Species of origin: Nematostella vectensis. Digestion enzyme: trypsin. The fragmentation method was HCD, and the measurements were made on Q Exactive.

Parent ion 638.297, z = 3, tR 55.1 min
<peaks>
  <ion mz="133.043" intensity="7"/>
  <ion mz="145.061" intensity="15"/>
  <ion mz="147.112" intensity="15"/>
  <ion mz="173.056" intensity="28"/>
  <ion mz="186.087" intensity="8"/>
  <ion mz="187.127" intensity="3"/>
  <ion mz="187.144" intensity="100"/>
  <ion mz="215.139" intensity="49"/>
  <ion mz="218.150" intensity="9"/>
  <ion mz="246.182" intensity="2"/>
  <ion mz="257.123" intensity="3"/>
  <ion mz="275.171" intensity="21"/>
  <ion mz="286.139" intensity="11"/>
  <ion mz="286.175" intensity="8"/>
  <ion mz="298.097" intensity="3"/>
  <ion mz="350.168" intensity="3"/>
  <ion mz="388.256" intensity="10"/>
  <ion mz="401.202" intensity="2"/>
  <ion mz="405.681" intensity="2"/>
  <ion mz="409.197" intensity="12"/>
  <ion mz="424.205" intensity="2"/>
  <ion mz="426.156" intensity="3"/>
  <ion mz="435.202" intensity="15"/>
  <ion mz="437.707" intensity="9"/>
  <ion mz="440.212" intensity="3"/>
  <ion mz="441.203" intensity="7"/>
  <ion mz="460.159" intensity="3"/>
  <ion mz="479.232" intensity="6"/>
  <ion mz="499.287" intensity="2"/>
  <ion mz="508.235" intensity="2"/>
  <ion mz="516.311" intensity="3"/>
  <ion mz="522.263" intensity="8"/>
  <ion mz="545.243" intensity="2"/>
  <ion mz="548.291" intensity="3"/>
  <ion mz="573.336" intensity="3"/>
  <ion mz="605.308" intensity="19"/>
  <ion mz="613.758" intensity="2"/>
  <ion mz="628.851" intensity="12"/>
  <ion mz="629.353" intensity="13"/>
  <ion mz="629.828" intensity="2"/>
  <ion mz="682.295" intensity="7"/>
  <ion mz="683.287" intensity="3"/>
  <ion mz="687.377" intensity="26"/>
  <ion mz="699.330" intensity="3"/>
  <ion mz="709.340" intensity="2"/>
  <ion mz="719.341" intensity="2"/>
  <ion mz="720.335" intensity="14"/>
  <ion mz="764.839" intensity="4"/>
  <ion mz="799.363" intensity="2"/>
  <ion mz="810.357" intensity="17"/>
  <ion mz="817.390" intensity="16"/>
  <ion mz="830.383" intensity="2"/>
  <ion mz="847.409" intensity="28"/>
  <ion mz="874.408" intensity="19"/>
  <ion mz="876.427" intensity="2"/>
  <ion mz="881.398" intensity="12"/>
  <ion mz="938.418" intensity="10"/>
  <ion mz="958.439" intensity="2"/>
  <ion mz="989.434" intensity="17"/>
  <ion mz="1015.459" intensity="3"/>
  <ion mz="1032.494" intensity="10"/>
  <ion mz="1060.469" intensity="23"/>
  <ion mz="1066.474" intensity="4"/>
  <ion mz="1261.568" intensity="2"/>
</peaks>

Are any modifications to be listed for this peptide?
Yes - carbamylation on the N-terminus, carbamidomethylation on C5 and carbamidomethylation on C10.

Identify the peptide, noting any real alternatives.
[+43.0058]-EIVHC[+57.0215]QAGQC[+57.0215]GNQIGAK [fairly confident, 90%]

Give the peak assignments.
133.043 (Imm-C(cam)) | 145.061 (a1) | 147.112 (y1) | 173.056 (b1) | 218.150 (y2) | 257.123 (internal QAG) | 275.171 (y3) | 286.139 (b2) | 388.256 (y4) | 405.681 (b6++) | 424.205 (y8++) | 426.156 (internal HC[+57.0215]Q) | 441.203 (b7++) | 460.159 (internal QC[+57.0215]GN) | 499.287 (y5-NH3) | 508.235 (y10-NH3++) | 516.311 (y5) | 522.263 (b4) | 613.758 (b10++) | 682.295 (b5) | 687.377 (y7) | 764.839 (y14++) | 810.357 (b6) | 830.383 (y8-NH3) | 847.409 (y8) | 881.398 (b7) | 938.418 (b8) | 958.439 (y9-NH3) | 1015.459 (y10-NH3) | 1032.494 (y10) | 1066.474 (b9)

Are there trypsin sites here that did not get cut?
Count: 0.

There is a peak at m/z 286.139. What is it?
Identity of m/z 286.139: b2 - the first 2 residues (EI), charge 1+.